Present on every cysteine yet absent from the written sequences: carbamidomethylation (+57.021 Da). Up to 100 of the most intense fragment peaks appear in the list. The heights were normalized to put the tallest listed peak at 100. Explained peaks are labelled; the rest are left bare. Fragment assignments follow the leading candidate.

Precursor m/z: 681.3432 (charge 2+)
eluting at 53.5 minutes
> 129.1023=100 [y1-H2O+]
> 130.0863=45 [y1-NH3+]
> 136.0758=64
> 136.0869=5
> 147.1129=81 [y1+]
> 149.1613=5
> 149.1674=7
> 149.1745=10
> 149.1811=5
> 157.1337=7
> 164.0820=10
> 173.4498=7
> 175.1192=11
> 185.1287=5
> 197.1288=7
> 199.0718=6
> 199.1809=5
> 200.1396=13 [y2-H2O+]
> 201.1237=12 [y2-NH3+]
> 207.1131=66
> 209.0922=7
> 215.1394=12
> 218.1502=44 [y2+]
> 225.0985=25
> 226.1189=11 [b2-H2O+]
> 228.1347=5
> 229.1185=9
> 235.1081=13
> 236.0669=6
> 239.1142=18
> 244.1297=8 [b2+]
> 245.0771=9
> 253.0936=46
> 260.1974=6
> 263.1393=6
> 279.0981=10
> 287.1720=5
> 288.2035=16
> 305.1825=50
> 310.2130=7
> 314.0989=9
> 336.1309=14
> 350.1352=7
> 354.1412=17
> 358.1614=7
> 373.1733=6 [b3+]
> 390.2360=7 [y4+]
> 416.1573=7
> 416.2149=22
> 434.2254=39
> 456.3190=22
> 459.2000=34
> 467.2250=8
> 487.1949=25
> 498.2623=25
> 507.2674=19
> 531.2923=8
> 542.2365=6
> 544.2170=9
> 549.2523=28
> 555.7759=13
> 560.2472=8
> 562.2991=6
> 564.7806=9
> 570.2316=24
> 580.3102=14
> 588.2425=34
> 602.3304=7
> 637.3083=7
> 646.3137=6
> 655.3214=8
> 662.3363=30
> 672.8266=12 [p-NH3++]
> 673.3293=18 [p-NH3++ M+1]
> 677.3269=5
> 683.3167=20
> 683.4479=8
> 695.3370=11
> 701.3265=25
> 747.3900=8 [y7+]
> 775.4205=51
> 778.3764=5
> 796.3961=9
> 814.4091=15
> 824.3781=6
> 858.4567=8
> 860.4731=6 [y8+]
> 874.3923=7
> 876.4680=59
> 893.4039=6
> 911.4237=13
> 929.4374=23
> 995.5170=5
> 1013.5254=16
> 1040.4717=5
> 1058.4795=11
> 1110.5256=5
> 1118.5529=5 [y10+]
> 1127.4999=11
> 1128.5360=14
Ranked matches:
* DKEEIDIETAAK (very high)
Modifications: none | Formula: C57H96N14O24 | Backbone bonds with an ion: 7 of 11 | Protein's organism: Fusobacterium nucleatum | Order not shown by the fragments: D1-K2, D6-E8, T9-A10
Apparently also in the isolation window: AYDHTLLDESAK [z=2] - b2+ 235.1081, y3+ 305.1825, b3+ 350.1352, y4+ 434.2254, b4+ 487.1949, y5+ 549.2523, b5+ 588.2425, y6+ 662.3363, b6+ 701.3265, y7+ 775.4205, b7+ 814.4091, y8+ 876.4680, b8+ 929.4374, y9+ 1013.5254, b9+ 1058.4795

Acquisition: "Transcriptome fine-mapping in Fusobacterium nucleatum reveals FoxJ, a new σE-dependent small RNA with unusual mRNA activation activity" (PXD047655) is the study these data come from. The material is from Fusobacterium nucleatum subsp. nucleatum ATCC 23726. Recorded for this sample: strain: ATCC 23726; material: cells; genome: NZ_CP028109.1. The peptides come from proteins digested with trypsin. Fragment spectra were generated by HCD and measured on Orbitrap Fusion.